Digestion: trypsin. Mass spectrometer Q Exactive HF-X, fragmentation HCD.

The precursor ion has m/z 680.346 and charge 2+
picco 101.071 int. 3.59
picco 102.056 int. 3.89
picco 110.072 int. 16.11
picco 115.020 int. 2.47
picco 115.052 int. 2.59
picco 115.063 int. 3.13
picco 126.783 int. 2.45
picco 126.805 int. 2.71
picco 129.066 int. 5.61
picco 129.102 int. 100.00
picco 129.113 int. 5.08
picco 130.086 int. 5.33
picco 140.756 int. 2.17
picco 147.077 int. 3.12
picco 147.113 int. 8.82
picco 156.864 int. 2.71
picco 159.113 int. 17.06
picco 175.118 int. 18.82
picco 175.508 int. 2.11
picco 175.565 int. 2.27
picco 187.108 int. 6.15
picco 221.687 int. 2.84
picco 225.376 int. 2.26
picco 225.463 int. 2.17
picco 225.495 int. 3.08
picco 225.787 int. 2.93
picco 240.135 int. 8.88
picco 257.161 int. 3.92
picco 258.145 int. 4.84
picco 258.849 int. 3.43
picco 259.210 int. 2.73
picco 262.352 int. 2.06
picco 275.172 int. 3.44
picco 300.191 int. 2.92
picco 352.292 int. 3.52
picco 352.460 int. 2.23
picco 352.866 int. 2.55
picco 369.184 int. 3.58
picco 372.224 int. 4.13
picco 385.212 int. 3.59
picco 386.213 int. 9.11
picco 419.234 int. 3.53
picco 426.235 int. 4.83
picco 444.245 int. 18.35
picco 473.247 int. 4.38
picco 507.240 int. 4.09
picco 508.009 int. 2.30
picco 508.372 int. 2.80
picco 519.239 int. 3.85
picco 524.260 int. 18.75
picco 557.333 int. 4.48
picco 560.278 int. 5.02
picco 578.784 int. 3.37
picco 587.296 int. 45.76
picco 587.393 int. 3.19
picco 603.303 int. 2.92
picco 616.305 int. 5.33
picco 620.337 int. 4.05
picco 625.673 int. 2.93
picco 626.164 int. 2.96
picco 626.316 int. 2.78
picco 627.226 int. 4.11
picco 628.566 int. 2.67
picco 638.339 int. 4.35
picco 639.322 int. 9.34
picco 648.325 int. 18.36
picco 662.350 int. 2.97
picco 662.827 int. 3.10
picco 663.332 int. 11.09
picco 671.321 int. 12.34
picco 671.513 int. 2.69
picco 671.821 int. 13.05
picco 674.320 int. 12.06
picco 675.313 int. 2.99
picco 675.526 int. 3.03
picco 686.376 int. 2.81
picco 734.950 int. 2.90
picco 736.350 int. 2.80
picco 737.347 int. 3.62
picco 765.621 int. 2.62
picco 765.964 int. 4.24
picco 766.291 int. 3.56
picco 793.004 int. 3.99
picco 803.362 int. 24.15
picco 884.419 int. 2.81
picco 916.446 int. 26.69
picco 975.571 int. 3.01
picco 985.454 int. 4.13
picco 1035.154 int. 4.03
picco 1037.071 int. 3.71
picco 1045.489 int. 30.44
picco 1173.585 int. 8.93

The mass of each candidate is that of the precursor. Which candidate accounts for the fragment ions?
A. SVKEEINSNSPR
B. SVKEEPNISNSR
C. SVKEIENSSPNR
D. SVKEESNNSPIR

Answer: C

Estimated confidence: 99%
Ions assigned: 587.296 y10++, 1045.489 y9, 916.446 y8, 803.362 y7, 175.118 y1, 444.245 b4, 159.113 a2, 674.320 y6, 386.213 y3, 1173.585 y10, 187.108 b2, 129.113 imm R, 560.278 y5, 426.235 b4-H2O, 557.333 b5, 473.247 y4, 102.056 imm E, 369.184 y3-NH3, 578.784 y10-NH3++, 686.376 b6